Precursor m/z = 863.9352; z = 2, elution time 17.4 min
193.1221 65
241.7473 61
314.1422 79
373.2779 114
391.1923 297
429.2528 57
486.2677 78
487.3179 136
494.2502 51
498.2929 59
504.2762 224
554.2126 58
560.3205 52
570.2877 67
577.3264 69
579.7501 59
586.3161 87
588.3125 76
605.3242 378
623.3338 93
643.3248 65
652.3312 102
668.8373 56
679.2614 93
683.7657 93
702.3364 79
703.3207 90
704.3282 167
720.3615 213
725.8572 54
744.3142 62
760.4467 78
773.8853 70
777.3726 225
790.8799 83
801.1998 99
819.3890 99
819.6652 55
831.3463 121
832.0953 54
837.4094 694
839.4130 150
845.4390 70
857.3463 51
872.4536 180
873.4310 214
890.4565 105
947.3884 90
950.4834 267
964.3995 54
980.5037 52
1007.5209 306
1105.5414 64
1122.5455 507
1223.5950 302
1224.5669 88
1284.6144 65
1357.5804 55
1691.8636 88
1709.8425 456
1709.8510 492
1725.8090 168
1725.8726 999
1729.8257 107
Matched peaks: -
Best hit: no peptide assigned
Observed mass: 1725.856 Da

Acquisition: Enzymatic digestion was performed using trypsin. The instrument was timsTOF Pro, and the fragmentation method was CID.